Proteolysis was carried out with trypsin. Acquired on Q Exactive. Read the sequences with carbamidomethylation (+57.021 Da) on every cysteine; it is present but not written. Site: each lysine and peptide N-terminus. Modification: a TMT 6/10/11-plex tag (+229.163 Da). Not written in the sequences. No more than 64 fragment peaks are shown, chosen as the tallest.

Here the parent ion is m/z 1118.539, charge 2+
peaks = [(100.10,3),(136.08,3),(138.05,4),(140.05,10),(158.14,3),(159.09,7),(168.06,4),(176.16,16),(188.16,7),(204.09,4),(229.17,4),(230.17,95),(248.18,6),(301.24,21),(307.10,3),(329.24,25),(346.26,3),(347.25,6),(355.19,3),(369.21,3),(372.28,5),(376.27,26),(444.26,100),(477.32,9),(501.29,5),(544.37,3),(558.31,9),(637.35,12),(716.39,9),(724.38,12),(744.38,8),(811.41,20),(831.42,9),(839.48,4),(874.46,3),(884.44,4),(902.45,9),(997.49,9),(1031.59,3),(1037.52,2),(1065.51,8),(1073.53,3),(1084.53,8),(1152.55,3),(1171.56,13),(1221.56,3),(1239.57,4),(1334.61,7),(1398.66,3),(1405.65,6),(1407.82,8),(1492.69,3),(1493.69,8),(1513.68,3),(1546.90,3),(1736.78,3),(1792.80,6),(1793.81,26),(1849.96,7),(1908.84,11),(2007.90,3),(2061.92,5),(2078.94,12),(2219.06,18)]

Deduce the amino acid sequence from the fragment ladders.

Precursor m/z 1118.539 at 2+ works out to 2235.063 Da neutral mass.

The y ions, taken from the C-terminus, build up from water plus a proton (19.018):
y1 376.27: +357.25 = K(+229.16)
y2 477.32: +101.05 = T
y3 637.35: +160.03 = C(+57.02)
y4 724.38: +87.03 = S
y5 811.41: +87.03 = S
y6 997.49: +186.08 = W
y7 1084.53: +87.04 = S
y8 1171.56: +87.03 = S
y9 1334.61: +163.05 = Y
y10 1405.65: +71.04 = A
y11 1492.69: +87.04 = S
y? 1792.80: +300.11 = possibly H + Y, or N + W (order not shown)
Taking the last y ion from MH+ leaves 443.27 = possibly D + V, after taking off the terminal +229.16 (order not shown)

The b ions, taken from the N-terminus, build up from a proton (1.007):
b1 329.24: +328.23 = V with the terminal +229.16
b2 444.26: +115.02 = perhaps D
b3 501.29: +57.03 = G
b4 558.31: +57.02 = G
b5 744.38: +186.07 = W
b6 831.42: +87.04 = S
b7 902.45: +71.03 = A
b8 1065.51: +163.06 = Y
b9 1152.55: +87.04 = S
b10 1239.57: +87.02 = S

Reading, N- to C-terminus: V[115.02]GGWSAYSSWSSCTK (unresolved stretches are given as masses).

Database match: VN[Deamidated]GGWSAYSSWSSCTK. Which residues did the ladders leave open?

Gap 115.02 -> N[Deamidated] (115.027)
The whole peptide comes to 2235.067 Da, against 2235.063 measured.

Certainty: 99%
Annotated peaks: {"immonium Y": 136.08, "immonium W": 159.09, "whole tag": 230.17, "a1+": 301.24, "b1+": 329.24, "y1+": 376.27, "b2+": 444.26, "y2+": 477.32, "b3+": 501.29, "b4+": 558.31, "y3+": 637.35, "a5+": 716.39, "y4+": 724.38, "b5+": 744.38, "y5+": 811.41, "b6+": 831.42, "a7+": 874.46, "b7-H2O+": 884.44, "b7+": 902.45, "y6+": 997.49, "a8+": 1037.52, "b8+": 1065.51, "y7+": 1084.53, "b9+": 1152.55, "y8+": 1171.56, "b10-H2O+": 1221.56, "b10+": 1239.57, "y9+": 1334.61, "y10+": 1405.65, "y11+": 1492.69, "y14+": 1792.80}